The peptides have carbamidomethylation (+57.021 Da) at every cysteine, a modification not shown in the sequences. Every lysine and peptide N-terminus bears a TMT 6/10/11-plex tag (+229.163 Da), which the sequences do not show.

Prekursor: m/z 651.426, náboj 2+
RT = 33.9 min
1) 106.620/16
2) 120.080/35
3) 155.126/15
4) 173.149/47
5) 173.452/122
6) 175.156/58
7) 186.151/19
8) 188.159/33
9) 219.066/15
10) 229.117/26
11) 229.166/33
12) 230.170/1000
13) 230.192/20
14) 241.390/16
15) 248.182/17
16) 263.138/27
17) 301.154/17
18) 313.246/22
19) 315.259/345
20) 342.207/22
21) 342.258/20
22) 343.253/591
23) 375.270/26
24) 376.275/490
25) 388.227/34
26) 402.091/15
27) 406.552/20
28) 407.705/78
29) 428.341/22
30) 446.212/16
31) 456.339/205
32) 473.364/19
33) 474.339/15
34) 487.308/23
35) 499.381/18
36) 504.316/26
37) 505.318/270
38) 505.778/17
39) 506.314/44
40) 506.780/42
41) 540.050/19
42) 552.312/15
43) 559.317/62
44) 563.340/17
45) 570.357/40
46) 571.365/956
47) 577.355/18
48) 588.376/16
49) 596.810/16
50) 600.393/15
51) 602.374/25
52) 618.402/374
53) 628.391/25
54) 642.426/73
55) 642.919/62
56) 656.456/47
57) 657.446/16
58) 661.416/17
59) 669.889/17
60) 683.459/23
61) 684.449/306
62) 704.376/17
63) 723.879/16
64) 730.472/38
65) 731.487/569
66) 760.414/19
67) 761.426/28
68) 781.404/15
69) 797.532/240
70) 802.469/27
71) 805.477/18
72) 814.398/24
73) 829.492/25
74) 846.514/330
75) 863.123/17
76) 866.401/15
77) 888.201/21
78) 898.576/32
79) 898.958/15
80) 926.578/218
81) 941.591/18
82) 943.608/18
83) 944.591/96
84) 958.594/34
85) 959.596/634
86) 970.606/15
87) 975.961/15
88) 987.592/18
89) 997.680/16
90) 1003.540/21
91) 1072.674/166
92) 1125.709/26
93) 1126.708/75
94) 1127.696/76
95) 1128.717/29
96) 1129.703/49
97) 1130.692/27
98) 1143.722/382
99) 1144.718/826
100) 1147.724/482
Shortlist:
- ILDILEK - 0.70
- LLDIIEK - 0.05
- ILDLIEK - 0.05
- LLDLLEK - 0.05
The I/L forms fit the peaks equally well.
Measured neutral mass: 1300.837 Da
Assigned peaks, taking the likeliest candidate: 229.117 -> internal LD | 230.170 -> cleaved tag | 315.259 -> a1 | 343.253 -> b1 | 376.275 -> y1 | 428.341 -> a2 | 456.339 -> b2 | 487.308 -> y2-H2O | 505.318 -> y2 | 571.365 -> b3 | 600.393 -> y3-H2O | 618.402 -> y3 | 642.426 -> prec-H2O²⁺ | 656.456 -> a4 | 684.449 -> b4 | 731.487 -> y4 | 797.532 -> b5 | 829.492 -> y5-NH3 | 846.514 -> y5 | 898.576 -> a6 | 926.578 -> b6 | 941.591 -> y6-H2O | 959.596 -> y6

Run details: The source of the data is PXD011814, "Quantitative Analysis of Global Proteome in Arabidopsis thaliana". Sample: Arabidopsis thaliana. Recorded for this sample: material: seedling. Digestion of the proteins employed trypsin. Acquisition: HCD on Q Exactive.